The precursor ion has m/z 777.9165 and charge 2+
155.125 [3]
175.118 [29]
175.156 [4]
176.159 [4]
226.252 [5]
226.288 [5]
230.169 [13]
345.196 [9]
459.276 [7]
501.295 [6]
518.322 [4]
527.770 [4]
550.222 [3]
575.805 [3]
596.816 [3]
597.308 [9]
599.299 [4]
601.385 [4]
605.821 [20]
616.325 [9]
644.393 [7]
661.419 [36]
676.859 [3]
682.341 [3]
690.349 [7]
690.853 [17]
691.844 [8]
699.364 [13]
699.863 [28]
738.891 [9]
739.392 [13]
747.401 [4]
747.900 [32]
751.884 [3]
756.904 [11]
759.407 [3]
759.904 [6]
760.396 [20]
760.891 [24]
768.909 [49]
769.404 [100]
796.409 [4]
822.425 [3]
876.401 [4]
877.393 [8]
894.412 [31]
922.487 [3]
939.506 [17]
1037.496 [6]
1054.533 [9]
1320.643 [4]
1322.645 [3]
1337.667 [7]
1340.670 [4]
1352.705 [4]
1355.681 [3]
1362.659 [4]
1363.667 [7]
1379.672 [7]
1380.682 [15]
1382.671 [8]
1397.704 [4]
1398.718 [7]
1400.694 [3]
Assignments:
mz,ion
175.12,y1 +R
661.42,y3 +K(tmt)E
939.51,y5 +YD
1054.53,y6 +D
527.77,y6++
605.82,y7++ +R
345.20,b1 +(tmt)-D
501.30,b2 +R
616.33,b3 +D
894.41,b5 +YD
690.85,b7++ +K(tmt)E
644.39,y3-NH3
922.49,y5-NH3
596.82,y7-H2O++
597.31,y7-NH3++
599.30,b3-NH3
876.40,b5-H2O
877.39,b5-NH3
682.34,b7-NH3++
768.91,precursor-H2O++
769.40,precursor-NH3++
550.22,int(RDYD)
230.17,tag ion
Potential peptides: {"(tmt)-DRDYDK(tmt)ER": "90%"}
Modifications: a TMT 6/10/11-plex tag on the N-terminus and a TMT 6/10/11-plex tag on K6
Matched intensity: 56%
Backbone bonds with an ion: 5 of 7
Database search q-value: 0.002
Species: Homo sapiens
Observed mass: 1553.818 Da
Order taken from the database: Y4-D5, K6-E7

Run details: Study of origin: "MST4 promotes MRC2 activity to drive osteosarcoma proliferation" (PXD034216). Organism(s): Homo sapiens. Sample details: strain: SaOS-2; material: osteosarcoma cells; tmt mix: MST4 overexpression and empty vector control, three replicates each. Enzyme used for proteolysis: trypsin. Measured on Orbitrap Fusion (HCD).